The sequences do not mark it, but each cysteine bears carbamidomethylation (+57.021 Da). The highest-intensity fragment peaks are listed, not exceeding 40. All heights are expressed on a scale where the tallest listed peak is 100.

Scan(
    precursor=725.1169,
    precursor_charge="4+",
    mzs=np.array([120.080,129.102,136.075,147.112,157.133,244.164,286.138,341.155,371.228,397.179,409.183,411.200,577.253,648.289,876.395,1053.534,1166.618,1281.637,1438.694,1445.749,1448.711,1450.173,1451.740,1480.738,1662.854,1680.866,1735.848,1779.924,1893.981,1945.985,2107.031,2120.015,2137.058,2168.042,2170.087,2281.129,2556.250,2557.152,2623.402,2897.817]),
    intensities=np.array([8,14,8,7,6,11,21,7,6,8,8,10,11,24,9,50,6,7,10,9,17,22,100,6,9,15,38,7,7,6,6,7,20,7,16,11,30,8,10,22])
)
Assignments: 577.25 = y5+, 648.29 = y6+ +A, 876.40 = y8+ +DL, 1480.74 = b13+, 1680.87 = b15+ +LS, 1779.92 = b16+ +V, 1893.98 = b17+ +N, 2137.06 = b19+ +QD, 1662.85 = b15-H2O+, 2120.02 = b19-NH3+, 157.13 = a2+
Best candidate: ALLALAK[+68.0262]GDRCQDLSVNQDLADTDAR [30%]; else another sequence or form [70%]
Neutral mass: 2896.438 Da

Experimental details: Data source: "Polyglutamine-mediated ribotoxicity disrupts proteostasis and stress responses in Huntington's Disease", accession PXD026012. The study covers Homo sapiens and Mus musculus. Polysome or detergent-resistant aggregate proteins precipitated with methanol-chloroform, reduced, alkylated and trypsin digested in urea. Peptides were separated by nanoLC on a C18 EASY-Spray column and analysed by data-dependent MS/MS on a Q Exactive Plus or Orbitrap Elite. Sample details: method: HCD, Orbitrap MS/MS peak list (MaxQuant). Protease: trypsin. Note that fragments of known charge are reported as if singly charged.